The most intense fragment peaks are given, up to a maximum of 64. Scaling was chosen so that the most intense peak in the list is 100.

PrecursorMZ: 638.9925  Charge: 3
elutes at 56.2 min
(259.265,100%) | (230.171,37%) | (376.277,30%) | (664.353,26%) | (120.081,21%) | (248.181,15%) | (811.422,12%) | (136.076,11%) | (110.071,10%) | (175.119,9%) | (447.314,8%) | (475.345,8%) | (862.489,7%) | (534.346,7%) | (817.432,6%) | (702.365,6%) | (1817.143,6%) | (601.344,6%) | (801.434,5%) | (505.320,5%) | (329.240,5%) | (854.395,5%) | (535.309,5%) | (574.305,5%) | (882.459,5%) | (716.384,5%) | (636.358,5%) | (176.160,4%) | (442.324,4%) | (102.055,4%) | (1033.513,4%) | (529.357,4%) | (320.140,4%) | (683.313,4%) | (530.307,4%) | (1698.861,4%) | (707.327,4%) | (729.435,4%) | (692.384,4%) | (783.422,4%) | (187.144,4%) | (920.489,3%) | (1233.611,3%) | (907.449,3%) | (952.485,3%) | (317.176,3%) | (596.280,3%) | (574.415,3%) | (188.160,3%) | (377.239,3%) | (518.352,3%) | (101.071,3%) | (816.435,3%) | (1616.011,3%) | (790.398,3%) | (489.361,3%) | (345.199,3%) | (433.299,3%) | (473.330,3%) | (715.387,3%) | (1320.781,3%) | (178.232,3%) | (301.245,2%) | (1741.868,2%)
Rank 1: (+229.16)-FGTEFASETDAQQVR, 90%
PTMs: a TMT 6/10/11-plex tag on the N-terminus
Explained intensity: 29%
Bonds covered: 8 of 14
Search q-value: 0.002
Residues the ladder does not order: G2-T3, S7-D10, Q12-V14
Peak annotations:
(259.265,100%) ? | (230.171,37%) cleaved tag | (376.277,30%) ? | (664.353,26%) b4 | (120.081,21%) imm. F | (248.181,15%) ? | (811.422,12%) b5 | (136.076,11%) ? | (110.071,10%) ? | (175.119,9%) y1 | (447.314,8%) ? | (475.345,8%) ? | (862.489,7%) ? | (534.346,7%) ? | (817.432,6%) ? | (702.365,6%) ? | (1817.143,6%) ? | (601.344,6%) y5 | (801.434,5%) ? | (505.320,5%) ? | (329.240,5%) ? | (854.395,5%) ? | (535.309,5%) b3 | (574.305,5%) ? | (882.459,5%) b6 | (716.384,5%) ? | (636.358,5%) a4 | (176.160,4%) ? | (442.324,4%) ? | (102.055,4%) imm. E | (1033.513,4%) ? | (529.357,4%) ? | (320.140,4%) ? | (683.313,4%) ? | (530.307,4%) y4 | (1698.861,4%) ? | (707.327,4%) ? | (729.435,4%) ? | (692.384,4%) ? | (783.422,4%) a5 | (187.144,4%) ? | (920.489,3%) ? | (1233.611,3%) ? | (907.449,3%) ? | (952.485,3%) ? | (317.176,3%) ? | (596.280,3%) ? | (574.415,3%) ? | (188.160,3%) ? | (377.239,3%) b1 | (518.352,3%) ? | (101.071,3%) imm. Q | (816.435,3%) ? | (1616.011,3%) ? | (790.398,3%) ? | (489.361,3%) ? | (345.199,3%) ? | (433.299,3%) ? | (473.330,3%) ? | (715.387,3%) ? | (1320.781,3%) ? | (178.232,3%) ? | (301.245,2%) ? | (1741.868,2%) ?

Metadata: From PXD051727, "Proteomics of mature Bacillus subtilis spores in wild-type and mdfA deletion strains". Sample species: Bacillus subtilis PY79. Conditions of this sample: strain: PY79; material: mature spores; extract: high pH reversed-phase peptide fraction; fraction: 3. Enzyme: trypsin. Instrument = Orbitrap Fusion.